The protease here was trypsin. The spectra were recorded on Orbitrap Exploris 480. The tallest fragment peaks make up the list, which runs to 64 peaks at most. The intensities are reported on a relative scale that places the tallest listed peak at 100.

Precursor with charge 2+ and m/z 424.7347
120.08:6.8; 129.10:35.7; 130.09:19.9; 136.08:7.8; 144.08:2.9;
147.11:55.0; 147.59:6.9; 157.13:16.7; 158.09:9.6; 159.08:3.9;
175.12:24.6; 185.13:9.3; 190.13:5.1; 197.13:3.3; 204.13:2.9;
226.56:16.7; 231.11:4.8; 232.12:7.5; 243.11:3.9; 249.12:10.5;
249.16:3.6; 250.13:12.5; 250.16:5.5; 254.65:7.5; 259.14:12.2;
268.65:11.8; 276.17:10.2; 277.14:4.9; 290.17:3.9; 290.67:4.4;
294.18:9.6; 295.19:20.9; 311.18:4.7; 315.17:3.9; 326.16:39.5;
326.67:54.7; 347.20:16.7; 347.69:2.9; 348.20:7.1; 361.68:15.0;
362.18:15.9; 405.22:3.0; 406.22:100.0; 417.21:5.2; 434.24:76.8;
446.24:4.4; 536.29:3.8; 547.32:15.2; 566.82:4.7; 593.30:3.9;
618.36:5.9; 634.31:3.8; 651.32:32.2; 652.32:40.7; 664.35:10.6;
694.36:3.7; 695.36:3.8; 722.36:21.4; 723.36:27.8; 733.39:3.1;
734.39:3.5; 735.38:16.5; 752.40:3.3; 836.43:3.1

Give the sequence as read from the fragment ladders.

The 2+ precursor at m/z 424.7347 corresponds to a neutral mass of 847.455 Da.

With water plus a proton (19.018) as the starting point, the y ladder from the C-terminus reads:
y1 147.11: +128.09 = K
y2 204.13: +57.02 = G
y4 446.24: +242.11 = perhaps E + L/I, or N + Q (order unknown)
y5 593.30: +147.06 = F
y6 664.35: +71.05 = A
y7 735.38: +71.03 = A
How far from the last y ion to MH+? 113.08 = L/I

From these steps alone: LAAF<gap 242.11>GK. Leu and Ile weigh the same, so both are written L.

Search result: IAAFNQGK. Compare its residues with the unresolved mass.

242.11: NQ, 242.102 by calculation
Whole peptide: calculated 847.455 Da, measured 847.455.

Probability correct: 0.99
Peak annotations: 147.11 y1; 129.10 y1-H2O; 130.09 y1-NH3; 157.13 a2; 735.38 y7; 664.35 y6; 185.13 b2; 120.08 immonium F; 446.24 y4; 315.17 y3-NH3; 593.30 y5; 204.13 y2
Further peaks fit a co-eluting peptide: HRIEDALSATR, charge 3, m/z 423.56; its peaks: 175.12 y1; 276.17 y2; 347.20 y3; 434.24 y4; 536.29 b4; 547.32 y5; 618.36 y6; 651.32 b5; 722.36 b6; 733.39 y7